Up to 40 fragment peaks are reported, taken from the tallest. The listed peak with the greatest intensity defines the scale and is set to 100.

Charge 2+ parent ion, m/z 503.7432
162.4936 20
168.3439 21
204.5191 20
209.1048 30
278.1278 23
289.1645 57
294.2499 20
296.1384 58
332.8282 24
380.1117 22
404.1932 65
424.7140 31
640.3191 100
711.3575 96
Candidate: ASHAHVN[+0.9840]GGR
Certainty: 99%
Mods: deamidation on N7 | Monoisotopic mass: 1005.4740 Da | Error: -2.2 ppm | Bond coverage: 5 of 9 | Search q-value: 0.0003 | Protein match: Pre-mRNA-splicing regulator female-lethal(2)D (LOC113505526, A0A7E5WU53) | Taxon: Trichoplusia ni | Observed mass: 1005.472 Da | Residues whose order the peaks leave open: A1-S2, H5-V6, G8-R10
Annotated peaks:
162.4936 20 none
168.3439 21 none
204.5191 20 none
209.1048 30 internal HA
278.1278 23 b3-18
289.1645 57 y3
294.2499 20 none
296.1384 58 b3
332.8282 24 none
380.1117 22 none
404.1932 65 y4
424.7140 31 y8^2
640.3191 100 y6
711.3575 96 y7

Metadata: The sample was prepared from Trichoplusia ni. Experimental condition: strain: High Five cells; material: purified recombinant human UBR4/KCMF1/CALM1 complex with copurified insect proteins; extract: HisTrap affinity and size-exclusion purification. For digestion, trypsin was used. Instrument and fragmentation method: Orbitrap Exploris 480, HCD.